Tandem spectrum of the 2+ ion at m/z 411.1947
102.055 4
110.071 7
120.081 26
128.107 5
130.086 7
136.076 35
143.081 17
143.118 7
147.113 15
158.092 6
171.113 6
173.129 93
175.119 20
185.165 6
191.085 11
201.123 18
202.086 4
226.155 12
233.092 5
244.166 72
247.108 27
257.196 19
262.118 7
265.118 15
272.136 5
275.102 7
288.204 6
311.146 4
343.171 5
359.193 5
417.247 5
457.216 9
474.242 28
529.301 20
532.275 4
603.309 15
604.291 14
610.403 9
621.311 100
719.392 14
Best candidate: SMADELR
Conf.: 0.90
Mods: none
Precursor mass error: -0.1 ppm
Bonds covered: 5 of 6
Precursor neutral mass: 820.375 Da
Stretches of unproven order: S1-M2
Labelled peaks:
102.055 4 imm(E)
110.071 7 unknown
120.081 26 unknown
128.107 5 unknown
130.086 7 unknown
136.076 35 unknown
143.081 17 unknown
143.118 7 unknown
147.113 15 unknown
158.092 6 y1-NH3
171.113 6 unknown
173.129 93 unknown
175.119 20 y1
185.165 6 unknown
191.085 11 a2
201.123 18 unknown
202.086 4 unknown
226.155 12 unknown
233.092 5 unknown
244.166 72 unknown
247.108 27 unknown
257.196 19 unknown
262.118 7 unknown
265.118 15 unknown
272.136 5 unknown
275.102 7 unknown
288.204 6 y2
311.146 4 unknown
343.171 5 unknown
359.193 5 unknown
417.247 5 y3
457.216 9 unknown
474.242 28 unknown
529.301 20 unknown
532.275 4 y4
603.309 15 y5
604.291 14 unknown
610.403 9 unknown
621.311 100 unknown
719.392 14 unknown

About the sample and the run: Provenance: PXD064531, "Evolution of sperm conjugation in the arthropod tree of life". Sample conditions: organism: Cuerna striata; material: spermatostyles (pooled from several males); extract: SDS-PAGE gel slice, in-gel tryptic digest; fraction: gel slice 2. For digestion, trypsin was used. The spectra were recorded on Orbitrap Fusion Lumos.